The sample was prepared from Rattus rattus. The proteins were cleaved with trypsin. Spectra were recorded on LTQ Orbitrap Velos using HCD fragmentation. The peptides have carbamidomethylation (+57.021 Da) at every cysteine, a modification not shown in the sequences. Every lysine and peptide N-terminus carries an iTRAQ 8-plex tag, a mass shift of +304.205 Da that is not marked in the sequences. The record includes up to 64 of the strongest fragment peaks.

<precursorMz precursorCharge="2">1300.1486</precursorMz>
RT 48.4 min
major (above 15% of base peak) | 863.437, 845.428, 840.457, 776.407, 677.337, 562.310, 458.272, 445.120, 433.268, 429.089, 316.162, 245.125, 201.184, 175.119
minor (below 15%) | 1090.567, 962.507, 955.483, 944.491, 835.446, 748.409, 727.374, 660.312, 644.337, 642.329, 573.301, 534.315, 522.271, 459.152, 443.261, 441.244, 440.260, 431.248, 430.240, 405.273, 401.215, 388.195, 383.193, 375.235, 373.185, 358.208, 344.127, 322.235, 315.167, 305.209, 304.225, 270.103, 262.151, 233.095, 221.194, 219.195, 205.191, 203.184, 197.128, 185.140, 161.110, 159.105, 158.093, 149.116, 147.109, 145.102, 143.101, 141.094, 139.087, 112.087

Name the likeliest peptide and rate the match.
1. QEDVSVQLEALDIM(ox)ADM(ox)LSR, confident, 99%

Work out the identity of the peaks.
R-NH3 immonium: 112.087
y1-NH3: 158.093
y1: 175.119
y2-NH3: 245.125
y2: 262.151
cleaved tag: 305.209
internal SVQ: 315.167
y3-NH3: 358.208
y3: 375.235
a1: 405.273
b1: 433.268
y4-CH4SO: 458.272
y4: 522.271
a2: 534.315
b2: 562.310
y5-CH4SO: 573.301
y6-CH4SO: 644.337
b3-NH3: 660.312
b3: 677.337
a4: 748.409
b4: 776.407
a5: 835.446
b5-H2O: 845.428
b5: 863.437
b6-H2O: 944.491
b6: 962.507
b7: 1090.567